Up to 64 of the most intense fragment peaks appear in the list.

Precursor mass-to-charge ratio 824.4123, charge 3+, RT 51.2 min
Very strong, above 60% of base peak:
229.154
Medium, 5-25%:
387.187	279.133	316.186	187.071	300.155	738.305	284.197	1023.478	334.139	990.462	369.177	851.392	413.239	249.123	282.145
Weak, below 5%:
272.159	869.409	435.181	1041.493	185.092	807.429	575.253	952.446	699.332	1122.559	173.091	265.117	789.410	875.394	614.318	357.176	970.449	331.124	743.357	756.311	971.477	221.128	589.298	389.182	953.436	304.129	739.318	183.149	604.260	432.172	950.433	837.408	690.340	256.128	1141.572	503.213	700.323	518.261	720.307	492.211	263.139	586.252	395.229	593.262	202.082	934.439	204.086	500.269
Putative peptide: GEFTGTYITAVTATSNEIK(+42.01)ESPL
Certainty: 0.99
Modified residues: acetylation on K19 | Monoisotopic mass: 2470.2115 Da | Mass error: +1.4 ppm | Protein's organism: Gallus gallus | Neutral mass: 2470.215 Da
Fragment assignments: {"173.091": "internal TA", "185.092": "internal SP", "187.071": "b2", "202.082": "internal SN", "221.128": "internal FT-CO", "229.154": "y2", "249.123": "internal FT", "265.117": "internal TY", "272.159": "internal TAV", "282.145": "internal K(+42.01)E-H2O", "284.197": "internal IK(+42.01)", "300.155": "internal K(+42.01)E", "316.186": "y3", "331.124": "internal SNE", "334.139": "b3", "357.176": "internal NEI", "369.177": "internal K(+42.01)ES-H2O", "387.187": "internal K(+42.01)ES", "395.229": "internal EIK(+42.01)-H2O", "413.239": "internal EIK(+42.01)", "432.172": "internal TSNE", "435.181": "b4", "492.211": "b5", "500.269": "internal IK(+42.01)ES", "575.253": "b6-H2O", "593.262": "b6", "738.305": "b7-H2O", "756.311": "b7", "851.392": "b8-H2O", "869.409": "b8", "952.446": "b9-H2O", "970.449": "b9", "1023.478": "b10-H2O", "1041.493": "b10", "1122.559": "b11-H2O", "1141.572": "y10-H2O"}

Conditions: Sampled organism(s): Drosophila melanogaster. The study asks which fat body-derived humoral proteins, secreted through the Golgi, support wing imaginal disc repair in Drosophila larvae. Golgi-targeted (Mgat2-V5-TurboID), ER-targeted (BirA*G3-ER) or cytosolic (V5-TurboID) biotin ligases were expressed in the fat body. Biotinylated hemolymph proteins were profiled at 0 h and 6 h after genetic wing disc ablation, or without ablation, in three biological replicates. Sample details: material: larval hemolymph; genotype: fat body Mgat2-V5-TurboID (Golgi-targeted); treatment: wing disc ablation. Digested with trypsin. Spectra were recorded on Q Exactive using HCD fragmentation.